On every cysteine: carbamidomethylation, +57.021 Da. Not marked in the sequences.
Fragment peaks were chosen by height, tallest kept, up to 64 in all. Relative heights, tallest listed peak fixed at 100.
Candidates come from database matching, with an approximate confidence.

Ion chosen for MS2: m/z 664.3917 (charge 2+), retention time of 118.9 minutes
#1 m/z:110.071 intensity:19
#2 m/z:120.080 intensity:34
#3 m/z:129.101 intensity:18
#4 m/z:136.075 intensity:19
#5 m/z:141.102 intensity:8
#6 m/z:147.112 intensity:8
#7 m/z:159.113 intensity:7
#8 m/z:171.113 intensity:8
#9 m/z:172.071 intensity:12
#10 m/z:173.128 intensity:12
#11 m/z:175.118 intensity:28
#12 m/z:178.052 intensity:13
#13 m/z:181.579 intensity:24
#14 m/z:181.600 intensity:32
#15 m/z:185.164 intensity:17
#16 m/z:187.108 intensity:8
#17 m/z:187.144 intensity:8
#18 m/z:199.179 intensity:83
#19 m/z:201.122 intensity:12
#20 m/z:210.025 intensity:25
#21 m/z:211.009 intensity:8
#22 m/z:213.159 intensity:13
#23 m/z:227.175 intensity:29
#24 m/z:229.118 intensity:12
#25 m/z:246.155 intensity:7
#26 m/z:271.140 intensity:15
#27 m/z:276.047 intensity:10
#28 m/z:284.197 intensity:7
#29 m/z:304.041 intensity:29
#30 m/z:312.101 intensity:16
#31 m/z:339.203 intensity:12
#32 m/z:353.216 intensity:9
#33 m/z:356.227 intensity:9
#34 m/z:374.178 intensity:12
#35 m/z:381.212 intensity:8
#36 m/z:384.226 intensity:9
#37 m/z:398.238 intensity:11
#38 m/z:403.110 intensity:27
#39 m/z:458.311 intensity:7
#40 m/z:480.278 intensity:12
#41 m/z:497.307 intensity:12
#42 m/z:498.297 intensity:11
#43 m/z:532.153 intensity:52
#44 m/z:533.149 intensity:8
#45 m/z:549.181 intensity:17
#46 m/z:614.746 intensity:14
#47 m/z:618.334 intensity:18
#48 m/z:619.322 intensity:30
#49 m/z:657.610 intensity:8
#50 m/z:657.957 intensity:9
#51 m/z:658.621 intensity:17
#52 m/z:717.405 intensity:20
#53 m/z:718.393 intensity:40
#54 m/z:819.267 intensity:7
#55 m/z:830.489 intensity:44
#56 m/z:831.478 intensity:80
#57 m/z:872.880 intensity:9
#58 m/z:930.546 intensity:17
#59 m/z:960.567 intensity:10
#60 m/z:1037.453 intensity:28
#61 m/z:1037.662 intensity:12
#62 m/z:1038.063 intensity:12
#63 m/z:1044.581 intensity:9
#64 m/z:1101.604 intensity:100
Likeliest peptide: unidentified

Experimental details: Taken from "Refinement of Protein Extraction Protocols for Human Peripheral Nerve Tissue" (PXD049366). In terms of species, the sample is from Homo sapiens. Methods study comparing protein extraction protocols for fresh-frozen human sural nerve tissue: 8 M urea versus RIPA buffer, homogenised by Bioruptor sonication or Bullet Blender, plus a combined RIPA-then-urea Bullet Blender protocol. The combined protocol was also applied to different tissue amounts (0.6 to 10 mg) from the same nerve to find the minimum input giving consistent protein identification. Sample details: material: sural nerve tissue, fresh frozen; extract: RIPA buffer then 8 M urea, Bullet Blender; dose: 600 µg tissue. Proteolysis: trypsin. MS instrument: Orbitrap Eclipse | fragmentation: HCD.